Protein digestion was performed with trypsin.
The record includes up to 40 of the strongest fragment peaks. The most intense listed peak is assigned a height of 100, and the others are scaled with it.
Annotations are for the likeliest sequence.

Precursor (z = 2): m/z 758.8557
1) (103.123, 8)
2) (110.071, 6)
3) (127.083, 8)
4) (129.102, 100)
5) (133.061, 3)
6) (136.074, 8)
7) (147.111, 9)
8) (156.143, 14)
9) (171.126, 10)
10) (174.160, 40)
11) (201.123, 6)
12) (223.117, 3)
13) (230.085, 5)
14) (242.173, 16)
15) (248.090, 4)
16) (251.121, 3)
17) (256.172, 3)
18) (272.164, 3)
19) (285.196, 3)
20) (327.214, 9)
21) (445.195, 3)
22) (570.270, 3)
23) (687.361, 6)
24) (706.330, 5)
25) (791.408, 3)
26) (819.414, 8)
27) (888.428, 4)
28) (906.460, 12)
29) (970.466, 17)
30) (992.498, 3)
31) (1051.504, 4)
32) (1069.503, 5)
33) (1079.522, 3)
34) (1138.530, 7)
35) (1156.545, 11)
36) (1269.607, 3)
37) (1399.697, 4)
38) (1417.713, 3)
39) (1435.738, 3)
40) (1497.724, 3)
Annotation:
133.061 → y2 +GG
248.090 → y3 +D
706.330 → b7
819.414 → b8 +I
906.460 → b9 +S
1069.503 → b10 +Y
1156.545 → b11 +S
1269.607 → b12 +L
888.428 → b9-H2O
1051.504 → b10-H2O
1138.530 → b11-H2O
570.270 → b11-NH3^2+
110.071 → imm. H
136.074 → imm. Y
Best match: GPSQAQHISYSLDGG
Probability correct: 99%
Modifications: none
Formula: C64H97N19O24
Calculated mass: 1515.6954 Da
Mass error: +1.0 ppm
Bond coverage: 7 of 14
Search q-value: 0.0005
Observed mass: 1515.697 Da
Termini: one end was not made by the enzyme
Order taken from the database: G1-H7